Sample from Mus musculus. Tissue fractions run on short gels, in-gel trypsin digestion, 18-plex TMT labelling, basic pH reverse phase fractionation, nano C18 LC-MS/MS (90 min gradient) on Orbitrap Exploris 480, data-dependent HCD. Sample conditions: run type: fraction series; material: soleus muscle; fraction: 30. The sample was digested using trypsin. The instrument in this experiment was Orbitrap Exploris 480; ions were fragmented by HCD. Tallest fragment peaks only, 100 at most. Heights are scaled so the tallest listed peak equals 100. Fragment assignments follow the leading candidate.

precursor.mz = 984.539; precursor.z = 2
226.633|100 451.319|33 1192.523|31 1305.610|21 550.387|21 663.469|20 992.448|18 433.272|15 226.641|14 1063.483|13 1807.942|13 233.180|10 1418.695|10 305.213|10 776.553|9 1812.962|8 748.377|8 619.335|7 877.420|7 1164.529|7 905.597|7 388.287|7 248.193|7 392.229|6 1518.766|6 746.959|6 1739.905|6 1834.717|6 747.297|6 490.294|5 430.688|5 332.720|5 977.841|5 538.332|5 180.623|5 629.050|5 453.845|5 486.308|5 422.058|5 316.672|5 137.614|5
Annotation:
451.319	y1 +K(tmtpro)
550.387	y2 +V
663.469	y3 +I
776.553	y4 +I
905.597	y5 +E
433.272	b1 +(tmtpro)-Q
490.294	b2 +G
619.335	b3 +E
748.377	b4 +E
877.420	b5 +E
992.448	b6 +D
1063.483	b7 +A
1192.523	b8 +E
1305.610	b9 +I
1418.695	b10 +I
1164.529	a8
305.213	whole tag
Putative peptide: (tmtpro)-QGEEEDAEIIVK(tmtpro) (99%)
Molecular formula: C73[13C]14H144N16[15N]4O30 | Backbone bonds with an ion: 11 of 11 | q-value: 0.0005 | Protein's organism: Mus musculus | Observed mass: 1967.063 Da